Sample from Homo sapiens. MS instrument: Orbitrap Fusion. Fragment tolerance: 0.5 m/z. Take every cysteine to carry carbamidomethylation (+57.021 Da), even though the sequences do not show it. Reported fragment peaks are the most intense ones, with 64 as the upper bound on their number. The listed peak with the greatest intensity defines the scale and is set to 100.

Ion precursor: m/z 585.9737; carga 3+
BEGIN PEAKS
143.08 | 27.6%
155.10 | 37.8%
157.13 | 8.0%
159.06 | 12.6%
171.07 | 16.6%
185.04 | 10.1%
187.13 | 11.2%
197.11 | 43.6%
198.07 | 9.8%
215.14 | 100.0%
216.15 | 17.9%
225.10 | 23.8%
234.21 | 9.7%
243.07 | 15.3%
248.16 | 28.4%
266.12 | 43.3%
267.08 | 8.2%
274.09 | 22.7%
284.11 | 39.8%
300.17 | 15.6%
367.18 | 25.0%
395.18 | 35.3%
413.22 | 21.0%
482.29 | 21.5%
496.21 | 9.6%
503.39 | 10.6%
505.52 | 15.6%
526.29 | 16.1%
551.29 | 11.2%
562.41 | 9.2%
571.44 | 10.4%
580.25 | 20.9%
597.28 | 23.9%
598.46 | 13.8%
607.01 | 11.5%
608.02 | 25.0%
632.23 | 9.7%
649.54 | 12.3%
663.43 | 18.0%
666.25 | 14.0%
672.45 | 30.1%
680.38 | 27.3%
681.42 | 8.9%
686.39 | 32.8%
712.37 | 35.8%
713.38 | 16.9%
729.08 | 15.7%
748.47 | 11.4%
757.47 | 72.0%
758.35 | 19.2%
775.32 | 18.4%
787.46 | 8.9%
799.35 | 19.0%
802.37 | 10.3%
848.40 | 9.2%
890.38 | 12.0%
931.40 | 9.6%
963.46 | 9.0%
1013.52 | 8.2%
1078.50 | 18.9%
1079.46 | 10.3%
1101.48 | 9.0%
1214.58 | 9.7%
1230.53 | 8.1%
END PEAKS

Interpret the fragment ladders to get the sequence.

Precursor: m/z 585.9737; charge: 3+; neutral mass: 1754.899 Da.

y series, read from the C-terminus, beginning at water plus a proton (19.018):
y 155.10: +136.08 = an unresolved gap
y 284.11: +129.01 = E
y 526.29: +242.18 = possibly E + L/I, or K/Q + N
y 597.28: +70.99 = A
y 712.37: +115.09 = D
y 848.40: +136.03 = an unresolved gap
y 963.46: +115.06 = D
y 1078.50: +115.04 = D
y 1214.58: +136.08 = an unresolved gap
Mass difference, last y ion to MH+: 541.33 = an unresolved gap

The b ladder begins at 1.007 (a proton) and is read from the N-terminus:
b2 243.07: +242.06 = possibly E + L/I, or K/Q + N
b3 300.17: +57.10 = G
b 1230.53: +930.36 = an unresolved gap

Joining the ladders at b 300.17 and y 1214.58: 242.16 = possibly E + L/I, or K/Q + N

From these steps alone: {242.06}G{242.16}{136.08}DD{136.03}DA{242.18}E{136.08}.

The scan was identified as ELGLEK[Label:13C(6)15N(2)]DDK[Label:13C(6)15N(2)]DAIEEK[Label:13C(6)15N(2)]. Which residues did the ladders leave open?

- EL: calculated 242.127, observed 242.06
- LE: calculated 242.127, observed 242.16
- K[Label:13C(6)15N(2)]: calculated 136.109, observed 136.08
- K[Label:13C(6)15N(2)]: calculated 136.109, observed 136.03
- IE: calculated 242.127, observed 242.18
- K[Label:13C(6)15N(2)]: calculated 136.109, observed 136.08
Its calculated mass is 1754.900 Da, and the precursor gives 1754.899.

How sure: high
Fragment matches:
155.10: y1
215.14: a2
225.10: b2-18
243.07: b2
266.12: y2-18
284.11: y2
300.17: b3
395.18: b4-18 or y3-18
413.22: y3 or b4
482.29: y8^2
505.52: y13^3
526.29: y4
571.44: b10-18^2
597.28: y5
608.02: y10^2
663.43: b12-18^2 or y11-18^2
672.45: y11^2 or b12^2
712.37: y6
713.38: y6+i
729.08: y12^2
757.47: y13^2
848.40: y7
890.38: b8-18
963.46: y8
1078.50: y9
1079.46: y9+i
1214.58: y10
1230.53: b11